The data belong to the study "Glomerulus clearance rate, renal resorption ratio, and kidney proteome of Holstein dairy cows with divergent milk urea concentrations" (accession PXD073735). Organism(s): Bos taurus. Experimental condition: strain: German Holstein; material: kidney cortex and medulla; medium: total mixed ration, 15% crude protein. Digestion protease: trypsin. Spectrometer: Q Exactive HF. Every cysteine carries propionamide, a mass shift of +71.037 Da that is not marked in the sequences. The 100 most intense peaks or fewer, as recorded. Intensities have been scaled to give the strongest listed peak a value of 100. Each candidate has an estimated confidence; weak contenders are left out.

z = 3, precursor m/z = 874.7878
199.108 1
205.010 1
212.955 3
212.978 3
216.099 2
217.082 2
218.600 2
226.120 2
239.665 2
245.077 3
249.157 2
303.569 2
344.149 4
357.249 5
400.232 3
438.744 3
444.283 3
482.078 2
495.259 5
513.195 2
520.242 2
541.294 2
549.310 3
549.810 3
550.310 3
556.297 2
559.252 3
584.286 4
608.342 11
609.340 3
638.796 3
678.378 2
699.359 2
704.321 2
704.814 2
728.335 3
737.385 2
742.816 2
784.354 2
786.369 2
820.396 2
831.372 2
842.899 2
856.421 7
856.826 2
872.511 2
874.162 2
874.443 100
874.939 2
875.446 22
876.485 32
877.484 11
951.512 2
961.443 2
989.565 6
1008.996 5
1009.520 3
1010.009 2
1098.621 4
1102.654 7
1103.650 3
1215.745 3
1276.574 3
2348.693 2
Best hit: ESVNFLESQQNMLLIPTSFSPLK (0.90)
Modified residues: none; Chemical formula: C118H188N28O37S; Calculated mass: 2621.3411 Da; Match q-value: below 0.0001; Species: Bos taurus; Measured neutral mass: 2621.342 Da
Explained peaks:
217.082,b2
357.249,y3
438.744,y8²⁺
444.283,y4
520.242,int. PTSFS
559.252,b5-H2O
678.378,y6
876.485,y8
877.484,y8+i
989.565,y9
1102.654,y10
1103.650,y10+i
1215.745,y11
1276.574,b11